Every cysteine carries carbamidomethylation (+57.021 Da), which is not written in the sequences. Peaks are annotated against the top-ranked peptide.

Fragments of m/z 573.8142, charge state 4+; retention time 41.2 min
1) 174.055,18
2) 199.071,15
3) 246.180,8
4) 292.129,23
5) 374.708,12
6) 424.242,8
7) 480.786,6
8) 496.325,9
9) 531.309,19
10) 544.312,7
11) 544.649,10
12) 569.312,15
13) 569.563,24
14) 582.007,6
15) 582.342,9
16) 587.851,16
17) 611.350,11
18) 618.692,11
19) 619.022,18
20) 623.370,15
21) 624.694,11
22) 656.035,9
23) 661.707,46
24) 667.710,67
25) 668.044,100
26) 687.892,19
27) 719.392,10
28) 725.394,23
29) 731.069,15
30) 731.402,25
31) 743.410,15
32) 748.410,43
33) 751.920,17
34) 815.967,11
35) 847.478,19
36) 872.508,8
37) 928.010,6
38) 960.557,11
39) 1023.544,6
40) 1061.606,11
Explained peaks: 246.180 y2, 292.129 b2, 374.708 y6++, 424.242 y7++, 480.786 y8++, 496.325 y4, 531.309 y9++, 544.312 y14+++, 544.649 y14+++ iso1, 569.312 parent-H2O++++, 569.563 parent-NH3++++, 582.007 y15+++, 582.342 y15+++ iso1, 587.851 y10++, 611.350 y5, 623.370 y11++, 624.694 y16+++, 667.710 y17+++, 668.044 y17+++ iso1, 687.892 y12++, 731.069 y18+++, 731.402 y18+++ iso1, 743.410 y13-NH3++, 748.410 y6, 751.920 y13++, 815.967 y14++, 847.478 y7, 872.508 y15++, 960.557 y8, 1061.606 y9
Top hit: TW[Trp->Kynurenin]EQLKQEALTLVHDHLVK [good, 90%]
Modifications: oxidation to kynurenine on W2
Share of listed intensity explained: 78%
Organism: Ferrimicrobium acidiphilum
Residues whose order the peaks leave open: H16-L17, V18-K19

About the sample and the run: This one is from Ferrimicrobium acidiphilum DSM 19497. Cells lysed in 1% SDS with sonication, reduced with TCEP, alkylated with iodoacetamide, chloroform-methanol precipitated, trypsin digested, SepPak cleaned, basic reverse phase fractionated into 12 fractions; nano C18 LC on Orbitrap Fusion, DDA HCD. Sample conditions: strain: DSM 19497; material: cells. Protease: trypsin. How were the spectra acquired? On Orbitrap Fusion, using HCD.